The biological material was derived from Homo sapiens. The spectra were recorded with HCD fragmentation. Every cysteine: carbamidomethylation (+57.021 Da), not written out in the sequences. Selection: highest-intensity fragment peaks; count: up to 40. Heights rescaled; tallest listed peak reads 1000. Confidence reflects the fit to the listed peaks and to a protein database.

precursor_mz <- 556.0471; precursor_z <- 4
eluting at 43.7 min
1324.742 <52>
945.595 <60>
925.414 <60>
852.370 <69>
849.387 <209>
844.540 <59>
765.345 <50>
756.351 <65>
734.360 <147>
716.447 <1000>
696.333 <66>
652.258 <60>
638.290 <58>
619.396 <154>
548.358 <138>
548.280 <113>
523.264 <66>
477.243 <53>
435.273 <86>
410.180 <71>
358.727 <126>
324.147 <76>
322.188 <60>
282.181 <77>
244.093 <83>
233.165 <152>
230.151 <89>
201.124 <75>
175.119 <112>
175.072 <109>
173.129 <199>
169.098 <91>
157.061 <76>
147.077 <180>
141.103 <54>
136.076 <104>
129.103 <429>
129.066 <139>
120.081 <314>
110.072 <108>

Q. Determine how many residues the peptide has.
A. 20 residues in total.

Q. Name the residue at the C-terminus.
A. Arginine [R].

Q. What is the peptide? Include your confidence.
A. SSSLSNAHIDYTTKPAIIFR (confidence 0.99)

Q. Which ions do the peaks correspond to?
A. y6 = 716.447 | imm(F) = 120.081 | int(SL-CO) = 173.129 | a2 = 147.077 | y5 = 619.396 | y4 = 548.358 | y6²⁺ = 358.727 | y1 = 175.119 | b2 = 175.072 | imm(H) = 110.072 | imm(Y) = 136.076 | int(PA) = 169.098 | int(TK) = 230.151 | y3 = 435.273 | b3-H2O = 244.093 | int(PAI) = 282.181 | b2-H2O = 157.061 | int(SL) = 201.124 | int(SNAH) = 410.180 | y8 = 945.595 | y2 = 322.188 | y7 = 844.540 | int(PA-CO) = 141.103 | y11 = 1324.742

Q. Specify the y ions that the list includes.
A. y1, y2, y3, y4, y5, y6, y7, y8 and y11.

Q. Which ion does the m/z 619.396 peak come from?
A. The ion at m/z 619.396 is y5, corresponding to the last 5 residues (AIIFR), charge 1+.

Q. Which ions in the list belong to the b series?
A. b2.